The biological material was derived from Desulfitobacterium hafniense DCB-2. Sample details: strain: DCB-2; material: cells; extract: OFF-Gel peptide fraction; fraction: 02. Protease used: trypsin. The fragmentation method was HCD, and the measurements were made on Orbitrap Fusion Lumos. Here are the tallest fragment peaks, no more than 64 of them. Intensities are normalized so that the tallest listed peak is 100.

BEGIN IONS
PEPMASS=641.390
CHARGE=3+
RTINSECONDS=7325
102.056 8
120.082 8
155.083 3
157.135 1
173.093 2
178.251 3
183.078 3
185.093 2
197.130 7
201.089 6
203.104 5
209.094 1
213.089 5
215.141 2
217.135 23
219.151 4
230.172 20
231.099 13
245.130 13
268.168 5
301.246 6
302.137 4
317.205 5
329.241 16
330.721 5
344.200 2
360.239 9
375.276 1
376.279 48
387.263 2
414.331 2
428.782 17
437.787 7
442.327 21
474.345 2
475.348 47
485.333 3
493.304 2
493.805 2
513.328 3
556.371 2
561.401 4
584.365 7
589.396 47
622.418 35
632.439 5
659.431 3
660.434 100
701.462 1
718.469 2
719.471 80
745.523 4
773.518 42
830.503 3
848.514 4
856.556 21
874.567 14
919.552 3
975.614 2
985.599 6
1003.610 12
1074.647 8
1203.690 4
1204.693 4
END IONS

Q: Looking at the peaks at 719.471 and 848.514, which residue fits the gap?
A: The interval measures 129.043 and matches glutamate (E), residue mass 129.043.

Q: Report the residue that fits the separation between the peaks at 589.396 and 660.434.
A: Here the gap is 71.038, a match for alanine (A) with its residue mass of 71.037.

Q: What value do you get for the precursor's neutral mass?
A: With 1.00728 as the proton mass, (m/z − 1.00728) × 3 = 1921.148 Da.

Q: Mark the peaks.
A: 376.279 -> y1, 475.348 -> y2, 622.418 -> y3, 719.471 -> y4, 360.239 -> y4++, 848.514 -> y5, 919.552 -> y6, 329.241 -> b1, 442.327 -> b2, 589.396 -> b3, 660.434 -> b4, 773.518 -> b5, 874.567 -> b6, 1003.610 -> b7, 1074.647 -> b8, 1203.690 -> b9, 701.462 -> y4-H2O, 830.503 -> y5-H2O, 856.556 -> b6-H2O, 985.599 -> b7-H2O, 301.246 -> a1, 414.331 -> a2, 561.401 -> a3, 632.439 -> a4, 745.523 -> a5, 975.614 -> a7, 173.093 -> internal EA-CO, 183.078 -> internal EA-H2O, 197.130 -> internal IT-H2O, 201.089 -> internal EA, 203.104 -> internal TE-CO, 213.089 -> internal TE-H2O, 215.141 -> internal IT, 217.135 -> internal PF-CO, 231.099 -> internal TE, 245.130 -> internal PF, 302.137 -> internal TEA, 344.200 -> internal PFV, 102.056 -> imm(E), 120.082 -> imm(F), 230.172 -> intact tag, 1204.693 -> b9 isotope

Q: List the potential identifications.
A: (tmt)-VLFAITEAEPFVK(tmt) (secure)